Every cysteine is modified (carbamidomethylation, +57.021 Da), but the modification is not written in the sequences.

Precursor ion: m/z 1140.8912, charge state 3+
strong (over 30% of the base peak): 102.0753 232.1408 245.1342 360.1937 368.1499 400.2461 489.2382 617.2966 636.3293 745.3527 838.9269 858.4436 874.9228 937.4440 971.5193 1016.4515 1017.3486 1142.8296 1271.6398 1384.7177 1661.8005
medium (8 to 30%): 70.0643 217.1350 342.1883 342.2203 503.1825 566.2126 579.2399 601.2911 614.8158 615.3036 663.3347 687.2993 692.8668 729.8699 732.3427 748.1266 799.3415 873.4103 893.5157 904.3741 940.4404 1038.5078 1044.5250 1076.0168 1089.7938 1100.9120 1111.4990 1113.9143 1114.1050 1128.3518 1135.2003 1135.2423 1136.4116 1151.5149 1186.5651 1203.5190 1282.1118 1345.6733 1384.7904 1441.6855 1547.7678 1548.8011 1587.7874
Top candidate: MIIDQMQALQVLYEASQTEQELLQQEQGR
Match probability: 99%
Other possibilities: none
Modified residues: none
Elemental formula: C145H238N40O51S2
Monoisotopic mass: 3419.6701 Da
Error: -5.4 ppm
Share of listed intensity explained: 43%
Bonds covered: 16 of 28
Source protein: Coiled-coil domain containing 136 (CCDC136, F6QKD5)
Protein positions: 729-757
Taxon: Equus caballus
Residues the ladder does not order: M1-I2, I3-Q5, Q7-L9, Q10-V11, E14-Q17, T18-E19, Q20-E21, G28-R29
Annotation:
217.14	a2
232.14	y2
245.13	b2
342.19	y3-H2O
360.19	y3
489.24	y4
601.29	b5
614.82	y10++
617.30	y5
729.87	y12++
732.34	b6
745.35	y6
858.44	y7
937.44	y16++
971.52	y8
1044.53	b9
1135.24	precursor-NH3+++
1271.64	b11
1384.72	b12
1441.69	y12-NH3
1547.77	b13

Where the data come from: The biological material was derived from Equus caballus. The sample: material: spermatozoa; method: reversed-phase UHPLC, positive ESI, Q-TOF, auto MS/MS, label-free. The peptides come from proteins digested with trypsin. Tandem mass spectra were obtained by CID.